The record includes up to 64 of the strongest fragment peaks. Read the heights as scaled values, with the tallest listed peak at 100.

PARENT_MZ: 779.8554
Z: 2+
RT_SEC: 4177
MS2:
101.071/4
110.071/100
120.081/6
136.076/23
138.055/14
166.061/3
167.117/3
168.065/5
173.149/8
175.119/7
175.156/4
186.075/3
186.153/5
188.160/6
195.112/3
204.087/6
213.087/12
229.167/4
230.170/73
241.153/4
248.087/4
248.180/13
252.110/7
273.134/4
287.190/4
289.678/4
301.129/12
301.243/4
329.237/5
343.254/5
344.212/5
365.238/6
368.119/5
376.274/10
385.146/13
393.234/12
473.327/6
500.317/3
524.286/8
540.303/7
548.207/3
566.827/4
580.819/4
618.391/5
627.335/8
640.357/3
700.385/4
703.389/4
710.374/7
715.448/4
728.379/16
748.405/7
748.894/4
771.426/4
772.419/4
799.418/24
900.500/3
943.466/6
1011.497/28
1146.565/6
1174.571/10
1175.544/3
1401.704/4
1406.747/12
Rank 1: (+229.16)-YFSTAPDYHND
Confidence: 99%
Mods: a TMT 6/10/11-plex tag on the N-terminus
Molecular formula: C68[13C]4H96N15[15N]O23
Monoisotopic mass: 1557.6939 Da
Precursor mass error: +1.5 ppm
Share of listed intensity explained: 65%
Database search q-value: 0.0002
Protein match: Jacalin-type lectin domain-containing protein (A0A3Q2I8J7)
Residues: 73-83
Organism: Equus caballus
Neutral mass: 1557.696 Da
Specificity: one end was not made by the enzyme
Residues whose order the peaks leave open: P6-D7, N10-D11
Ions assigned: imm. H 110.071; imm. F 120.081; imm. Y 136.076; int PD 213.087; whole tag 230.170; y(2) 248.087; int HN 252.110; int YH-CO 273.134; int YH 301.129; a(1) 365.238; y(3)-NH3 368.119; y(3) 385.146; b(1) 393.234; b(2) 540.303; y(4) 548.207; b(3) 627.335; a(4) 700.385; b(4)-H2O 710.374; b(4) 728.379; a(5) 771.426; b(5) 799.418; b(7) 1011.497; a(8) 1146.565; b(8) 1174.571

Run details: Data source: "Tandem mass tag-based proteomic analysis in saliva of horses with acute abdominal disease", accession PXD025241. The sample under study is from Equus caballus. Sample details: material: saliva; mixed conditions: acute abdominal disease and healthy horses with pooled internal standard. Enzymatic digestion was performed using trypsin. The mass spectrometer used for acquisition was Q Exactive Plus.